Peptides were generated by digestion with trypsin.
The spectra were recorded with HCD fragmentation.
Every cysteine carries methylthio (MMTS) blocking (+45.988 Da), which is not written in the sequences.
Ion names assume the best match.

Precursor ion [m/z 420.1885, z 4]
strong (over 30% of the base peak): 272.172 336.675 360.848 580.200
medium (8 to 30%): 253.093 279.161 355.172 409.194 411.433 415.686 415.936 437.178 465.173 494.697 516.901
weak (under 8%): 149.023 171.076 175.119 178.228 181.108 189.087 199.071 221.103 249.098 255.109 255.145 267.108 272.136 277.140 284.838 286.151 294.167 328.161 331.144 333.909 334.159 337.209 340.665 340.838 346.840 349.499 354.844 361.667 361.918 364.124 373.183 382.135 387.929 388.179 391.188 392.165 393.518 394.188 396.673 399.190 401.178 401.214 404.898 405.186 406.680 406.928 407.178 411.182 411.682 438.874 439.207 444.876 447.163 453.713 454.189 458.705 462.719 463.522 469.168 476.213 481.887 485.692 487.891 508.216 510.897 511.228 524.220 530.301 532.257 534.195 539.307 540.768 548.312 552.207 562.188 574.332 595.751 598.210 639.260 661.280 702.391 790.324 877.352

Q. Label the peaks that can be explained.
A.
ion	m/z
y1 +R	175.119
y2 +P	272.172
y3 +E	401.214
y4^2+ +R	279.161
y5^2+ +D	336.675
y6^2+ +D	394.188
y8^2+ +HR	540.768
y8^3+	360.848
y9^3+ +D	399.190
y10^3+ +H	444.876
y10^4+	333.909
y11^3+ +E	487.891
y12^3+ +S	516.901
y12^4+	387.929
b5	598.210
b10^2+	639.260
y2-17	255.145
y4-18	539.307
y5-17^2+	328.161
y8-17^2+	532.257
b2-18	199.071
b4-18	465.173
b5-18	580.200
b8-18^2+	494.697
b9-18^2+	552.207
a2	189.087
parent-18^4+	415.686
parent-17^4+	415.936
int EH-18	249.098
int HD	253.093
int EH	267.108
int RD	272.136
int RE	286.151
int HR	294.167
int EHD-18	364.124
int EHD	382.135
int DRE	401.178
int DHR	409.194
int SEHD	469.168
int DHRD	524.220
y10^4+ isotope	334.159
y12^4+ isotope	388.179

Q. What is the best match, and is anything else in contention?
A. ESEHDHRDDREPR
Confidence: 0.99